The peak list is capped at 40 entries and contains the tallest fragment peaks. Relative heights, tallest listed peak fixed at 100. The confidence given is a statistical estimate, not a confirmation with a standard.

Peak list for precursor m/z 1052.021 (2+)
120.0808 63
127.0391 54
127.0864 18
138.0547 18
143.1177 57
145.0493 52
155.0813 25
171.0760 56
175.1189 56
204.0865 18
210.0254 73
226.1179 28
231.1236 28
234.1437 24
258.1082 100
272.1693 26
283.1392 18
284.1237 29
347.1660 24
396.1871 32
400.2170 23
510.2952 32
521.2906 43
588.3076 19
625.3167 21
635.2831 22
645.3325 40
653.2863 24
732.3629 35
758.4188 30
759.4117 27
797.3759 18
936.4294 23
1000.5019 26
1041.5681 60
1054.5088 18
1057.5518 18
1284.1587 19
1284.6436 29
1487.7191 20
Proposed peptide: KHQEALNDLSDQVDYLSK
Match probability: 0.60
Other candidates: none
Fragment matches:
  510.30 y4
  234.14 y2
  625.32 y5
  797.38 b14(2+)
  1054.51 y9

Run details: Source species: Dreissena rostriformis bugensis. The sample: material: digestive gland. Enzyme: trypsin. The mass spectrometer used for acquisition was Q Exactive HF-X.